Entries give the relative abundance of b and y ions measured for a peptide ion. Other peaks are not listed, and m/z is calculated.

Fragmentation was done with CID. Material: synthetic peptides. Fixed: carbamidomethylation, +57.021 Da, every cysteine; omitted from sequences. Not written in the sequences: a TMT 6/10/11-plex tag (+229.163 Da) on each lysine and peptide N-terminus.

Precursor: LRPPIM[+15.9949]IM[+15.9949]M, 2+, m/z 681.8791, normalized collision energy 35
297.094 90 y2
343.254 280 b1
347.234 20 b4 2+
403.776 30 b5 2+
410.178 50 y3
477.294 80 b6 2+
499.355 320 b2
510.756 180 y8 2+
533.836 220 b7 2+
557.213 60 y4
596.408 50 b3
607.354 1000 b8 2+
670.297 10 y5
767.350 20 y6
806.545 120 b5
864.403 300 y7
953.580 120 b6
1020.504 170 y8
1066.664 160 b7

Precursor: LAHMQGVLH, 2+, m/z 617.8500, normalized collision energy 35
269.161 160 y2
341.699 10 b4 2+
343.254 40 b1
368.229 10 y3
405.728 80 b5 2+
411.208 10 y7 2+
414.291 60 b2
425.251 70 y4
434.239 460 b6 2+
483.773 1000 b7 2+
540.315 400 b8 2+
551.350 370 b3
553.309 50 y5
682.391 120 b4
684.350 140 y6
810.449 140 b5
821.409 40 y7
867.471 60 b6
892.446 50 y8
966.539 420 b7
1079.623 700 b8

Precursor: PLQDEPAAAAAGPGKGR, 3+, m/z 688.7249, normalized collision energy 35
232.140 10 y2
323.714 20 y4 2+
372.240 110 y5 2+
400.751 120 y6 2+
436.269 90 y7 2+
440.307 190 b2
471.788 100 y8 2+
507.306 120 y9 2+
542.825 90 y10 2+
568.366 220 b3
578.343 40 y11 2+
589.398 20 y3
626.870 1000 y12 2+
646.420 40 y4
691.391 80 y13 2+
743.473 170 y5
748.905 200 y14 2+
800.494 310 y6
812.435 660 b5
869.476 100 y16 2+
871.531 190 y7
909.488 50 b6
942.568 150 y8
945.528 210 b16 2+
980.525 80 b7
1013.605 90 y9
1051.562 70 b8
1084.642 50 y10
1122.599 50 b9
1155.680 20 y11
1193.636 40 b10
1252.732 100 y12
1264.673 40 b11
1321.695 40 b12
1381.775 30 y13
1496.802 10 y14